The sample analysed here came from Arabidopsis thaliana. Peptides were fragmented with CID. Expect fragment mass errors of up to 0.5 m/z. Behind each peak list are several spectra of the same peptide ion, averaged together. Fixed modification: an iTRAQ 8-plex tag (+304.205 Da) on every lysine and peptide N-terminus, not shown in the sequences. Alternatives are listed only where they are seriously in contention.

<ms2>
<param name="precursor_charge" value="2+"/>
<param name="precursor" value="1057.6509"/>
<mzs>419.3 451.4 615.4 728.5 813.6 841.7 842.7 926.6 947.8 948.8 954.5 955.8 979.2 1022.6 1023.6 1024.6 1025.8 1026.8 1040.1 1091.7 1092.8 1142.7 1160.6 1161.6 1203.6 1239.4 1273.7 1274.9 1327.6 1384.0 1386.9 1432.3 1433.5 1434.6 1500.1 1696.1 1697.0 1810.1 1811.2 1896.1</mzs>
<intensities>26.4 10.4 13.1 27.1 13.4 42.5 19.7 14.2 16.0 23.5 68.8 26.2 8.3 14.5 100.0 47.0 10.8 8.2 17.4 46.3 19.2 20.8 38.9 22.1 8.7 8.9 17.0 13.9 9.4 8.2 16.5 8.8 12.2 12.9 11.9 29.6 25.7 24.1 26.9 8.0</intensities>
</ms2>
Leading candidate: NPVLLLHPLGGFTK (0.99)
PTMs: only the fixed ones; Formula: C86[13C]14H164N24[15N]2O23; Calculated monoisotopic mass: 2113.2873 Da; Intensity explained: 72%; Protein: ATP sulfurylase 2 (APS2, Q43870); Position in protein: 288-301; Species: Arabidopsis thaliana
Peak assignments:
b1+	419.3
y1+	451.4
b3+	615.4
b4+	728.5
y5+ or a5+	813.6
b5+	841.7
b5+ M+1	842.7
y6+	926.6
b6+	954.5
y7+	1023.6
y7+ M+1	1024.6
b7+	1091.7
b7+ M+1	1092.8
y8-H2O+	1142.7
y8+	1160.6
y8+ M+1	1161.6
y9+	1273.7
y9+ M+1	1274.9
y10+	1386.9
y11+	1500.1
y13+	1696.1
y13+ M+1	1697.0